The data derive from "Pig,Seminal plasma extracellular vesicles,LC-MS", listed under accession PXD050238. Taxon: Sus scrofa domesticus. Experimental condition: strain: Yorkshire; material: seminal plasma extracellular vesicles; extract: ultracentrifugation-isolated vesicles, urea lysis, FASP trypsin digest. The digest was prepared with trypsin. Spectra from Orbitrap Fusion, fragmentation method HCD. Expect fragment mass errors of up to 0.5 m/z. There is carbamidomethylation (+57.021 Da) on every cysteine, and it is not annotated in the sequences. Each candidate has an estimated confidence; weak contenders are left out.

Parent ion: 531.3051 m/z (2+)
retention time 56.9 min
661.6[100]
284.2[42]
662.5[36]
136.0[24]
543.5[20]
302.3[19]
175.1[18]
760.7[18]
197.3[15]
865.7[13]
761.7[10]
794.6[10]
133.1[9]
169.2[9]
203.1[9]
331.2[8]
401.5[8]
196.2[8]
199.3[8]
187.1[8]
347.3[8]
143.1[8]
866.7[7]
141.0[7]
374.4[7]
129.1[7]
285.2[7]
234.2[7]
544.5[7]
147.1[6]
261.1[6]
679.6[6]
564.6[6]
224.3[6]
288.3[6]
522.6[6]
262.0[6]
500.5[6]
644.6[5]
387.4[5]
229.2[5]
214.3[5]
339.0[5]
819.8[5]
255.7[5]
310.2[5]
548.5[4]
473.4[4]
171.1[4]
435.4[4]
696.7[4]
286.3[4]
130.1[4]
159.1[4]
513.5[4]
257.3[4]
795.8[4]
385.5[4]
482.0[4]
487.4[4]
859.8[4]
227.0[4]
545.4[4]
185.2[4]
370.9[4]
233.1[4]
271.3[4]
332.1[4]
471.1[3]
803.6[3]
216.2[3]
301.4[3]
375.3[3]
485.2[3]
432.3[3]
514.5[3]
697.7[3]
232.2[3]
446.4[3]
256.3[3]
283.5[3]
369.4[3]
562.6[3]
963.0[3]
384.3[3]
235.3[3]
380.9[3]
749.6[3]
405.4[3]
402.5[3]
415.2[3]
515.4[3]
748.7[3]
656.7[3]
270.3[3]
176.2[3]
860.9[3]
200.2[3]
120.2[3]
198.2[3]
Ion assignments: {"288.3": "y2+ +LR", "564.6": "y4+ +YL", "661.6": "y5+ +P", "331.2": "y5++", "760.7": "y6+ +V", "203.1": "b2+ +DS", "302.3": "b3+ +V", "185.2": "b2-H2O+", "284.2": "b3-H2O+", "175.1": "y1+ or a2+", "401.5": "y3+ or b4+", "136.0": "Y immonium", "662.5": "y5+ iso1", "761.7": "y6+ iso1"}
ID: DSVVPYLLR
Assignment confidence: very strong
Runners-up: none
Modified residues: none | Calculated mass: 1060.5917 Da | Error: +3.7 ppm | Backbone bonds with an ion: 5 of 8 | Precursor neutral mass: 1060.596 Da